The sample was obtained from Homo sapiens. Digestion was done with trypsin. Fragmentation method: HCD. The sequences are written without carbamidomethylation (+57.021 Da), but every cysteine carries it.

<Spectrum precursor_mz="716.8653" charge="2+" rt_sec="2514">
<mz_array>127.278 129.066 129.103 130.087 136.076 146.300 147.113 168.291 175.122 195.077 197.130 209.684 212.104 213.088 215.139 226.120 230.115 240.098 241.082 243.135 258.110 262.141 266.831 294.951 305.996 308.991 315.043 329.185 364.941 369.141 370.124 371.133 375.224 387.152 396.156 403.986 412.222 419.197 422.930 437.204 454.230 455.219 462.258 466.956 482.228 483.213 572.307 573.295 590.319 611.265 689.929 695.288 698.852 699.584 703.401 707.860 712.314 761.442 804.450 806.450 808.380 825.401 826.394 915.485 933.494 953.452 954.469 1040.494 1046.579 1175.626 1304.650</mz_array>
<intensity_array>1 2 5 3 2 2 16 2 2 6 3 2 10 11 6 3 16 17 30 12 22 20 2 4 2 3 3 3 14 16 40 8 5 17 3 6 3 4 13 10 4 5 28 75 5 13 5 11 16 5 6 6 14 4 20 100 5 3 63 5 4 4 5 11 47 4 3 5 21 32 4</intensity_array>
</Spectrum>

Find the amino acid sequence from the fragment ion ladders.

The precursor's neutral mass is 1431.716 Da, given m/z 716.8653 and charge 2+.

The y series is read from the C-terminus and starts from water plus a proton (19.018):
y1 147.113: +128.095 = K
y2 262.141: +115.028 = perhaps D
y3 375.224: +113.083 = L/I
y4 462.258: +87.034 = S
y5 590.319: +128.061 = Q
y6 703.401: +113.082 = L/I
y7 804.450: +101.049 = T
y8 933.494: +129.044 = E
y9 1046.579: +113.085 = L/I
y10 1175.626: +129.047 = E
The last y ion falls 257.10 short of MH+, which corresponds to a gap that may be A + W, or C(+57.02) + P, or E + Q (this step gives no order)

b ions in order from the N-terminus, measured from a proton (1.007):
b2 258.110: +257.103 = a gap that may be A + W, or C(+57.02) + P, or E + Q (this step gives no order)
b3 387.152: +129.042 = E

Putting the steps together: [257.103]ELETLQSL[115.028]K. This is not a full sequence. L is written for L/I.

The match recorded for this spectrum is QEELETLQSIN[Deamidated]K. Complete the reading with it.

257.103: QE, 257.101 by calculation
115.028: N[Deamidated], 115.027 by calculation
Total: 1431.709 Da calculated, 1431.716 Da from the precursor.

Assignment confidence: 0.99
Annotated peaks: y1-H2O at 129.103, y1-NH3 at 130.087, y1 at 147.113, internal TL-H2O at 197.130, internal TL at 215.139, a2 at 230.115, b2-H2O at 240.098, b2-NH3 at 241.082, internal EL at 243.135, b2 at 258.110, y2 at 262.141, internal LQS at 329.185, b3-H2O at 369.141, b3-NH3 at 370.124, y3 at 375.224, b3 at 387.152, y4 at 462.258, b4-H2O at 482.228, b4-NH3 at 483.213, y5-H2O at 572.307, y5-NH3 at 573.295, y5 at 590.319, b5-H2O at 611.265, y6 at 703.401, prec-H2O++ at 707.860, b6-H2O at 712.314, y7 at 804.450, b7-H2O at 825.401, b7-NH3 at 826.394, y8-H2O at 915.485, y8 at 933.494, b8-H2O at 953.452, b9-H2O at 1040.494, y9 at 1046.579, y10 at 1175.626